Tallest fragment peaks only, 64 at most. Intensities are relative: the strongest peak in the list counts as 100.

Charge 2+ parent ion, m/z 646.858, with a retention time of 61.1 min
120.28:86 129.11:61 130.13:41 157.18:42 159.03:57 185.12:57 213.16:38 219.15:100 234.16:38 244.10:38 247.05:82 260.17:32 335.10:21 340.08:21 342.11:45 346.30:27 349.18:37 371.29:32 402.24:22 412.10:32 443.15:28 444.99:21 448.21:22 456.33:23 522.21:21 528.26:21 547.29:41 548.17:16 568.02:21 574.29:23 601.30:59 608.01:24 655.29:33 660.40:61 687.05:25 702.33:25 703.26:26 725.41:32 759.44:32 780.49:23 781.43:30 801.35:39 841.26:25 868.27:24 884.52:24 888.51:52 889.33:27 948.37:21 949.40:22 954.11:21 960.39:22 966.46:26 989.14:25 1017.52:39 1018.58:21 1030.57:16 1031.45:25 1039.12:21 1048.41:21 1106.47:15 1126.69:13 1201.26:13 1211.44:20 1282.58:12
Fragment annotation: 349.18: y3 +TTK; 448.21: y4 +V; 547.29: y5 +V; 660.40: y6 +I; 759.44: y7 +V; 888.51: y8 +E; 444.99: y8++; 1017.52: y9 +E; 129.11: b2 or y1-H2O; 548.17: y5 M+1; 889.33: y8 M+1; 1018.58: y9 M+1
Best hit: AGFEEVIVVTTK
How sure: 0.99
Other candidates: none
Mods: none
Molecular formula: C59H97N13O19
Matched intensity: 21%
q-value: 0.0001
Protein: Translation initiation factor eIF2B subunit gamma (eif2b3.L, A0A8J1MVN3)
Observed mass: 1291.701 Da

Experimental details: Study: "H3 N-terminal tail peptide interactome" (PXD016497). The origin of the sample is Xenopus laevis. Recorded for this sample: material: egg extract; extract: biotinylated H3.3 N-terminal tail peptide pull-down, streptavidin beads. The peptides result from digestion with trypsin. The fragmentation method was HCD, and the measurements were made on Orbitrap Fusion. Low-resolution MS/MS; allow 0.5 m/z on fragment masses.